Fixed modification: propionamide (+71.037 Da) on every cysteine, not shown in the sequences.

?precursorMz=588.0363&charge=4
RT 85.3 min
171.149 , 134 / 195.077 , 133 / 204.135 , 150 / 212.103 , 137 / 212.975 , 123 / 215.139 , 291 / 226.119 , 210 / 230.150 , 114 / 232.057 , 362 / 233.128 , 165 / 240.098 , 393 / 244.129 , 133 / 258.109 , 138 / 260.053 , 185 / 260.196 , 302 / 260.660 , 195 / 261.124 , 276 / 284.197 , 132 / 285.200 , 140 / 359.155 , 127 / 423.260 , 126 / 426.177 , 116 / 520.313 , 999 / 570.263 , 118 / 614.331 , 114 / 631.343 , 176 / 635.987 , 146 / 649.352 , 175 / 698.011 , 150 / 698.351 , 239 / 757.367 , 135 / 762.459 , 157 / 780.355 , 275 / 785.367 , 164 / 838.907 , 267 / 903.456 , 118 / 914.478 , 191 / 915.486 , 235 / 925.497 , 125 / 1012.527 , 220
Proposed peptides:
  EQWTKYEEDKSYLEPYLK 0.99
Molecular formula: C109H157N23O35
Precursor mass error: -2.2 ppm
Bonds covered: 10 of 17
Protein: Cytochrome b-c1 complex subunit 7 (UQCRB, P00129)
Residues: 79-96
Order not shown by the fragments: E1-Q2, T4-K5, E7-K10, Y12-L13, L17-K18
Ions assigned:
171.149 , 134 [unassigned] / 195.077 , 133 [unassigned] / 204.135 , 150 [unassigned] / 212.103 , 137 [unassigned] / 212.975 , 123 [unassigned] / 215.139 , 291 [unassigned] / 226.119 , 210 [unassigned] / 230.150 , 114 [internal-TK] / 232.057 , 362 [unassigned] / 233.128 , 165 [internal-PY-CO] / 240.098 , 393 [b2-H2O+] / 244.129 , 133 [internal-DK] / 258.109 , 138 [b2+] / 260.053 , 185 [unassigned] / 260.196 , 302 [y2+] / 260.660 , 195 [y4++] / 261.124 , 276 [internal-PY] / 284.197 , 132 [unassigned] / 285.200 , 140 [unassigned] / 359.155 , 127 [unassigned] / 423.260 , 126 [y3+] / 426.177 , 116 [b3-H2O+] / 520.313 , 999 [y4+] / 570.263 , 118 [unassigned] / 614.331 , 114 [unassigned] / 631.343 , 176 [y5-H2O+] / 635.987 , 146 [y15+++] / 649.352 , 175 [y5+] / 698.011 , 150 [y16+++] / 698.351 , 239 [y16+++ M+1] / 757.367 , 135 [y12++] / 762.459 , 157 [unassigned] / 780.355 , 275 [unassigned] / 785.367 , 164 [unassigned] / 838.907 , 267 [y13++] / 903.456 , 118 [unassigned] / 914.478 , 191 [unassigned] / 915.486 , 235 [unassigned] / 925.497 , 125 [y7+] / 1012.527 , 220 [y8+]

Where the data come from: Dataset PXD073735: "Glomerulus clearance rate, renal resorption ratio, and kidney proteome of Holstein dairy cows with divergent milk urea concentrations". The sample derives from Bos taurus. Conditions of this sample: strain: German Holstein; material: kidney cortex and medulla; medium: total mixed ration, 15% crude protein. Protease used: trypsin. The measurements were made on Q Exactive HF.